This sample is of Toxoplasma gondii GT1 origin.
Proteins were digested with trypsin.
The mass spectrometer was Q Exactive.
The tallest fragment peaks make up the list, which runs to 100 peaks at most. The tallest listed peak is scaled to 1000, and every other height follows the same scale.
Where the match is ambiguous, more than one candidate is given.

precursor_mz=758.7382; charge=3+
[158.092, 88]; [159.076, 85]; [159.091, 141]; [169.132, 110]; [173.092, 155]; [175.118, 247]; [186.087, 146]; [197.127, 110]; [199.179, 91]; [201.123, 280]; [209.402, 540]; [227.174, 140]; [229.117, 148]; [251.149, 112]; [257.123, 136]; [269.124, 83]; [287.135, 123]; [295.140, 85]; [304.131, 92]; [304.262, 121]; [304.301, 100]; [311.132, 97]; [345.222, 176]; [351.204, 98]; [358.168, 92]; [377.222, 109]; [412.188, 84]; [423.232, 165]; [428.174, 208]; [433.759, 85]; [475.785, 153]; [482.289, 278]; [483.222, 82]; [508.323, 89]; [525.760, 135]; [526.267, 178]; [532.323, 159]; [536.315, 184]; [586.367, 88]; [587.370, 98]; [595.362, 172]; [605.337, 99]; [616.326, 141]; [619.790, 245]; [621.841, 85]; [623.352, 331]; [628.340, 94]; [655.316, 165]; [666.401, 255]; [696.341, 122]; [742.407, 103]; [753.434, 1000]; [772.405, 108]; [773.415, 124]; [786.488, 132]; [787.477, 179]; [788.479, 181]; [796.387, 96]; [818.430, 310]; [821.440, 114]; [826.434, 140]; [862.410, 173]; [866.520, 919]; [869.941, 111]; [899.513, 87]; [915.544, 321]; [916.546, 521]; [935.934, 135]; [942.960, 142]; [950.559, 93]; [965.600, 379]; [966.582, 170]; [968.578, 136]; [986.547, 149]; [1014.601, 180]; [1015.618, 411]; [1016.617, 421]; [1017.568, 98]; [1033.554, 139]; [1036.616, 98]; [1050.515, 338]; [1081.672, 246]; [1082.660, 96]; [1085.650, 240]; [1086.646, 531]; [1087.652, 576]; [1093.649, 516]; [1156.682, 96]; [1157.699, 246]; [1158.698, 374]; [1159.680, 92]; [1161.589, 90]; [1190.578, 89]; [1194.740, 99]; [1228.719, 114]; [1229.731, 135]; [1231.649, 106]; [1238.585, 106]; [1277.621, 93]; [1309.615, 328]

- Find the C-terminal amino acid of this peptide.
  Arginine, written R.

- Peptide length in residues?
  Length: 22 residues.

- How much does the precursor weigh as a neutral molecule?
  2273.193 Da = 3 × (m/z − 1.00728).

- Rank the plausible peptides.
  #1 VSVHLSPTNDMGAVLSALHGLR | 99%

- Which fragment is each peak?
  158.09 → y1-NH3
175.12 → y1
345.22 → y3
377.22 → y7^2
423.23 → b4
428.17 → internal-PTND
433.76 → y8^2
482.29 → y4
508.32 → a5
525.76 → b10^2
536.32 → b5
595.36 → y5
605.34 → b6-H2O
619.79 → b12^2
623.35 → b6
655.32 → b13^2
666.40 → y6
696.34 → b14-NH3^2
753.43 → y7
796.39 → b16-NH3^2
821.44 → b8
826.43 → y16^2
866.52 → y8
869.94 → y17^2
965.60 → y9
1036.62 → y10
1050.52 → b10
1093.65 → y11
1238.59 → b12
1309.62 → b13

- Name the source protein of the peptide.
  Ubiquitin interaction motif family protein (TGGT1_223960, A0A125YXU7), residues 59 to 80.